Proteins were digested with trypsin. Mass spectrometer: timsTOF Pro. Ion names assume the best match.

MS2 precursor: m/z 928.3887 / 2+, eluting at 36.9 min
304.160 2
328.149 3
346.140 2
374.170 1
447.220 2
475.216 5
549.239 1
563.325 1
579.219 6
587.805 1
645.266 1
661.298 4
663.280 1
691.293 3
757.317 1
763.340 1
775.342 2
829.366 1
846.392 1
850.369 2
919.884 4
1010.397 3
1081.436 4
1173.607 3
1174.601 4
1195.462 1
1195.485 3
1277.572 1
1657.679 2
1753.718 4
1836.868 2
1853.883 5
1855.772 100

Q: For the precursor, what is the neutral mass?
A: Applying (m/z − 1.00728) × 2 yields 1854.763 Da.

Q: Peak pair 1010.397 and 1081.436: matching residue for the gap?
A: The gap comes to 71.039. The residue that fits is alanine (A), residue mass 71.037.

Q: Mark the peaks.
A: 304.160 = y2 | 328.149 = b3 | 374.170 = int PEF | 475.216 = b4 | 579.219 = y4 | 661.298 = b5 | 691.293 = y11 2+ | 757.317 = b6-H2O | 763.340 = y6 | 775.342 = b6 | 829.366 = b7-NH3 | 846.392 = b7 | 850.369 = y7 | 919.884 = precursor-NH3 2+ | 1010.397 = y8 | 1081.436 = y9 | 1195.485 = y10 | 1277.572 = b11 | 1657.679 = y13 | 1855.772 = precursor

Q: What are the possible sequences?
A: TPEFWNAC[Carbamidomethyl]SAIC[Carbamidomethyl]DER [confident, 99%]

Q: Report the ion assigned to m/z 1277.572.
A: m/z 1277.572 = b11; the first 11 residues (TPEFWNACSAI), charge 1+.